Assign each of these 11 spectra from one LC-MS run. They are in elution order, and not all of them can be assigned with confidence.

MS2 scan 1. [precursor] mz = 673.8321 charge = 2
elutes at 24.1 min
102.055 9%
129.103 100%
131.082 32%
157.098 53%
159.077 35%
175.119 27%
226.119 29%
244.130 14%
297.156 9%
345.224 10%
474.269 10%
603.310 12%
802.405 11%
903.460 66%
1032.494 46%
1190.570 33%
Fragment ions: imm(E) at 102.055, a2 at 129.103, int(SA-CO) at 131.082, b2 at 157.098, int(SA) at 159.077, y1 at 175.119, b3-H2O at 226.119, b3 at 244.130, b4-H2O at 297.156, y3 at 345.224, y4 at 474.269, y5 at 603.310, y7 at 802.405, y8 at 903.460, y9 at 1032.494, y11 at 1190.570
Peptide: GVSAETQAEEGIR
Confidence: almost certain, 99%

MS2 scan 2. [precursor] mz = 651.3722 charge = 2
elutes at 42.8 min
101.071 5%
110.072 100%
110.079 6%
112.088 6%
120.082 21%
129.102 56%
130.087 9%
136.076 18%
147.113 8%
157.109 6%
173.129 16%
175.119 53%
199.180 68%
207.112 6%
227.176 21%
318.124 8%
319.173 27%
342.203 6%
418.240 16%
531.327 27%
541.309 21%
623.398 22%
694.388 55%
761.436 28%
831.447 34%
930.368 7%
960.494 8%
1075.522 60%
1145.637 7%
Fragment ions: imm(R-NH3) at 112.088, y1-H2O at 157.109, y1 at 175.119, y2-NH3 at 318.124, b5 at 541.309, y6 at 761.436, y10 at 1145.637
Peptide: RLVGDTILVC[Carbamidomethyl]R
Confidence: highly likely, 90%
Probable co-eluting peptide: LLDEHYLVGSR (2+, m/z 651.35): b2 at 227.176, y3 at 319.173, b3 at 342.203, y4 at 418.240, y5 at 531.327, y6 at 694.388, y7 at 831.447, y8 at 960.494, y9 at 1075.522

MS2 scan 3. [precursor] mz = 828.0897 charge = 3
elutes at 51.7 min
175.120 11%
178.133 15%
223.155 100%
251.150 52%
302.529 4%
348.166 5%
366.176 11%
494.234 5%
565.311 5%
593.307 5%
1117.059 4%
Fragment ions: y1 at 175.120, a2 at 223.155, b2 at 251.150, b3-H2O at 348.166, b3 at 366.176, b4 at 494.234, a5 at 565.311, b5 at 593.307
Peptide: HIDQVAAATLLASSPTEEERTSR
Confidence: about even, 60%

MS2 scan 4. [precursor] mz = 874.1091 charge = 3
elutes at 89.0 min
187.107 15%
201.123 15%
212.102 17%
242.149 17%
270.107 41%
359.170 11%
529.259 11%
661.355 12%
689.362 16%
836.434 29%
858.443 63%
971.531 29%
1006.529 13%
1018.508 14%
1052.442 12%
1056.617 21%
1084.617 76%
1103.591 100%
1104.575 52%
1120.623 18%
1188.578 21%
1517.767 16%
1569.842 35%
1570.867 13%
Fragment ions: int(VAA) at 242.149, b3 at 359.170, y7 at 689.362, y8 at 836.434, y10 at 1006.529, y11 at 1103.591, b11 at 1188.578, b14 at 1517.767
Peptide: TAWAASDRVMVVTEPGLFSVAAADR
Confidence: highly likely, 90%

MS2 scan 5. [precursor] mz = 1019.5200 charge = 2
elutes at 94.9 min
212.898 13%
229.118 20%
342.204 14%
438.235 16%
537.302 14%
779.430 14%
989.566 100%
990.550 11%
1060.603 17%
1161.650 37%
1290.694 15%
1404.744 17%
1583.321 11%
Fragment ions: b2 at 229.118, b3 at 342.204, y4 at 438.235, y5 at 537.302, y7 at 779.430, y9 at 989.566, y10 at 1060.603, y11 at 1161.650, y12 at 1290.694, y13 at 1404.744
Peptide: LDIYENETAPILEVYGAK
Confidence: almost certain, 99%

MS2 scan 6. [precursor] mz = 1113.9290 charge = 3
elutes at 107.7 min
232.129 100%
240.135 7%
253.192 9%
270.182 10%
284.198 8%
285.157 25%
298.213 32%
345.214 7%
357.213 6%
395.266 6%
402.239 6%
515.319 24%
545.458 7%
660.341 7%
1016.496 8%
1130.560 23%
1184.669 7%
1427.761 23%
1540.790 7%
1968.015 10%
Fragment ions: y2 at 232.129, int(VLG) at 270.182, int(AVL) at 284.198, int(GIN) at 285.157, b3 at 298.213, y3 at 345.214, b4 at 395.266, y4 at 402.239, y5 at 515.319, int(PTFGEK) at 660.341, b11 at 1184.669, b13 at 1427.761
Peptide: ALIPTFGEKLNENPELAEKSTEATAAVLGINV
Confidence: highly likely, 90%

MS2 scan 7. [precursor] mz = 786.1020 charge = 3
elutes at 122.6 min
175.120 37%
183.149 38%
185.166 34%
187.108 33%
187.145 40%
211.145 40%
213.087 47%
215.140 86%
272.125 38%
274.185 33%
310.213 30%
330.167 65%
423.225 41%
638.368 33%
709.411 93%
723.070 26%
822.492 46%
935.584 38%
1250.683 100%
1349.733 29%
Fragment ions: y1 at 175.120, int(PL-CO) at 183.149, a2 at 187.145, int(PL) at 211.145, int(PD) at 213.087, b2 at 215.140, int(DVG) at 272.125, int(PLV) at 310.213, b3 at 330.167, int(PDPL) at 423.225, y6 at 638.368, y7 at 709.411, y8 at 822.492, y9 at 935.584, y12 at 1250.683, y13 at 1349.733
Peptide: LTDVGVPDPLVDAELLAGHVLGR
Confidence: highly likely, 90%

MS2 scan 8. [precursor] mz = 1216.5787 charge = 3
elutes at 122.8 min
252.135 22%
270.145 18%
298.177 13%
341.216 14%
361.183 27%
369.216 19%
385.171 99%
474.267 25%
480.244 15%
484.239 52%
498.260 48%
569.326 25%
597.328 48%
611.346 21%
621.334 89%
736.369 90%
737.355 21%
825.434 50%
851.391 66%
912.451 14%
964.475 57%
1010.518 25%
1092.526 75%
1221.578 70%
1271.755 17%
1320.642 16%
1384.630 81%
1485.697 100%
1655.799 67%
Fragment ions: int(PTA-H2O) at 252.135, int(PTA) at 270.145, b3 at 298.177, a4 at 341.216, y3 at 361.183, b4 at 369.216, int(PTAD) at 385.171, y4 at 474.267, b5 at 484.239, int(PTADL) at 498.260, a6 at 569.326, b6 at 597.328, int(PTADLL) at 611.346, y5 at 621.334, y6 at 736.369, b8 at 825.434, y7 at 851.391, y8 at 964.475, b10 at 1010.518, y9 at 1092.526, y10 at 1221.578, y11 at 1384.630, y12 at 1485.697, y14 at 1655.799
Peptide: VPTADLLDGQPGRADEDELGLTYEQIDDFLEGR
Confidence: almost certain, 99%

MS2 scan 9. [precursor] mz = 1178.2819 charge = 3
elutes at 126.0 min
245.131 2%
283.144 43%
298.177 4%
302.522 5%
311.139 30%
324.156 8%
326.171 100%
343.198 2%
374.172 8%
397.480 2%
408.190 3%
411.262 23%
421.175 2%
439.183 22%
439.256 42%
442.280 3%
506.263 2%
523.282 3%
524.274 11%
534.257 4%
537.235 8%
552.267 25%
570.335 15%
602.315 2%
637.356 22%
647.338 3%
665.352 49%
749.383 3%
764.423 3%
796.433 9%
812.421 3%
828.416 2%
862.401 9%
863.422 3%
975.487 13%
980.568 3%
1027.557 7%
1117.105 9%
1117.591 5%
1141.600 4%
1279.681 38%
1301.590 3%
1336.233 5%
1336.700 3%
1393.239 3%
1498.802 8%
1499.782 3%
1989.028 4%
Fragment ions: a2 at 283.144, b2 at 311.139, int(PEP) at 324.156, int(PDL) at 326.171, int(FPE) at 374.172, b3 at 408.190, int(PEPD) at 439.183, int(PDLL) at 439.256, y4 at 442.280, b4 at 537.235, int(PEPDL) at 552.267, y5 at 570.335, int(PEPDLL) at 665.352, y7 at 796.433, b7 at 862.401, b8 at 975.487, y9 at 980.568, y20++ at 1117.105, y23++ at 1279.681, y24++ at 1336.233, y27++ at 1498.802
Peptide: YFPEPDLLPVEPSAELVEELREALPEQPVAR
Confidence: highly likely, 90%

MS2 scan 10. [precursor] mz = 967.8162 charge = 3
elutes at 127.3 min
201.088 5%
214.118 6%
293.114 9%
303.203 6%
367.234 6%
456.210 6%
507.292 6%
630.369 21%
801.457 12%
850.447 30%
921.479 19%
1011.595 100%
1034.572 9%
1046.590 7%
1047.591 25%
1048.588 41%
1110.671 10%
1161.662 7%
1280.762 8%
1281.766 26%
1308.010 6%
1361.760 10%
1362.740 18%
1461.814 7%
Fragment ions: b2 at 293.114, y3 at 303.203, y6 at 630.369, y8 at 850.447, y9 at 921.479, y10 at 1034.572
Peptide: EYIGSIDAGFQDAMNVGVLAGYPMVGVK
Confidence: about even, 60%

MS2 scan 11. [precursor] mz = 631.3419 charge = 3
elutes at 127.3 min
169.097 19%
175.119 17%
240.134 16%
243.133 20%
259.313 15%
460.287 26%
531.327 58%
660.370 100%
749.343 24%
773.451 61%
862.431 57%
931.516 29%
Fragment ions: b3++ at 169.097, y1 at 175.119, b2 at 240.134, int(EI) at 243.133, y4 at 460.287, y5 at 531.327, y6 at 660.370, b7 at 749.343, y7 at 773.451, b8 at 862.431, y9 at 931.516
Peptide: [Gln->pyro-Glu]-QKPDAPEIVSAIEAALTR
Confidence: almost certain, 99%

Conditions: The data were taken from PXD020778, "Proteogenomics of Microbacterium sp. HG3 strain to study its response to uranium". The specimen is from Microbacterium sp. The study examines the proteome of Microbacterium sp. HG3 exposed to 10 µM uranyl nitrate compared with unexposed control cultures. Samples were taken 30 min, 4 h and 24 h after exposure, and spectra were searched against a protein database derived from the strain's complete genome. Conditions of this sample: strain: HG3. Enzymatic digestion was performed using trypsin. Mass spectrometer used: Q Exactive HF.